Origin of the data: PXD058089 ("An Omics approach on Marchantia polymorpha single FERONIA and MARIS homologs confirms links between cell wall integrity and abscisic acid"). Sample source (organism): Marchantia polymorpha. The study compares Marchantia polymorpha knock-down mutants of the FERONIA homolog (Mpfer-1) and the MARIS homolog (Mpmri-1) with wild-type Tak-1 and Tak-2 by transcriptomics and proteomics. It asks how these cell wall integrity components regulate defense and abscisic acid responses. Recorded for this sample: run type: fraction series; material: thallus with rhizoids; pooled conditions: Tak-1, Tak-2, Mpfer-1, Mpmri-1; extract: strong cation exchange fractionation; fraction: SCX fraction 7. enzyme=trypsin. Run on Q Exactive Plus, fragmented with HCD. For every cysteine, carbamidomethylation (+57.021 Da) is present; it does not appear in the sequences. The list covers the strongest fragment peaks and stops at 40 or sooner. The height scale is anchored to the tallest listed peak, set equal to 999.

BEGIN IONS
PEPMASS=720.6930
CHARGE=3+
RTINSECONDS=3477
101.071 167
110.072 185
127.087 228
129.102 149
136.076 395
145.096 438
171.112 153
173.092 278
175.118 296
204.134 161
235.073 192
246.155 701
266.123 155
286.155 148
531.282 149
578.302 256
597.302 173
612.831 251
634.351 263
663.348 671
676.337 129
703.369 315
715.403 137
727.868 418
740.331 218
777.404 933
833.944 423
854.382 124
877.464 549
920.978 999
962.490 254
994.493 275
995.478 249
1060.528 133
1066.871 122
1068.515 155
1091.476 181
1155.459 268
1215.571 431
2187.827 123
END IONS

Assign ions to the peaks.
175.118,y_1 +R
246.155,y_2 +A
531.282,y_5 +AVD
715.403,y_7 +AL
663.348,y_12(2+)
727.868,y_13(2+) +E
777.404,y_14(2+) +V
833.944,y_15(2+) +L
877.464,y_16(2+) +S
920.978,y_17(2+) +S
994.493,y_18(2+) +M(+15.99)
173.092,b_2 +TA
962.490,y_18-CH4SO(2+)
145.096,a_2
171.112,int. AV
235.073,int. M(+15.99)S

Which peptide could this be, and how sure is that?
TAM(+15.99)SSLVEPNRNEALAVDAR 0.99

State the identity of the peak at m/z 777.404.
It is y_14(2+) at m/z 777.404: the last 14 residues (VEPNRNEALAVDAR), charge 2+.